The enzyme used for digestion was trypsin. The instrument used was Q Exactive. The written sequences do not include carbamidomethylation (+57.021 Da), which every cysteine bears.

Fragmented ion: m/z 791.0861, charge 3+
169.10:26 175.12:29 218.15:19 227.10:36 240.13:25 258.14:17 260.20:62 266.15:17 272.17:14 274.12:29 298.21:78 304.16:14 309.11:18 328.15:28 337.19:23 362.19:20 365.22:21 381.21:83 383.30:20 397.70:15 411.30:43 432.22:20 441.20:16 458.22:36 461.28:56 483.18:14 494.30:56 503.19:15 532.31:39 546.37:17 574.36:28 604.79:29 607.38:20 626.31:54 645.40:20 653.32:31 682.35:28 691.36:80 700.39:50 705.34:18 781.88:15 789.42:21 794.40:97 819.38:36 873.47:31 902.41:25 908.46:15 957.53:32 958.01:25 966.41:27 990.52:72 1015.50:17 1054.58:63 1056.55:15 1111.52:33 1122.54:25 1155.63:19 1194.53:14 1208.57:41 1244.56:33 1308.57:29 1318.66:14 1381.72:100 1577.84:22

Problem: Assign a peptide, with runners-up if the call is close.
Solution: KEEAPAPAPVPETPKEPEVDLK - secure

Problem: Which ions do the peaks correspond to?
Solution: 169.10 -> internal-AP, 227.10 -> internal-PE, 240.13 -> b2-H2O, 258.14 -> b2, 260.20 -> y2, 266.15 -> internal-PAP, 328.15 -> internal-PET, 337.19 -> internal-APAP, 362.19 -> b7++, 365.22 -> internal-PAPV, 397.70 -> b8++, 441.20 -> b4-NH3, 458.22 -> b4, 626.31 -> b6, 682.35 -> y12-H2O++, 691.36 -> y12++, 700.39 -> y6, 789.42 -> y14++, 794.40 -> b8, 873.47 -> y16++, 957.53 -> y8, 990.52 -> b10, 1054.58 -> y9, 1155.63 -> y10, 1381.72 -> y12, 1577.84 -> y14

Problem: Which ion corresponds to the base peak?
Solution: mz=1381.72; ion=y12; description=the last 12 residues (PETPKEPEVDLK), charge 1+

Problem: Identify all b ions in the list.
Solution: b2, b4, b6, b7, b8 and b10.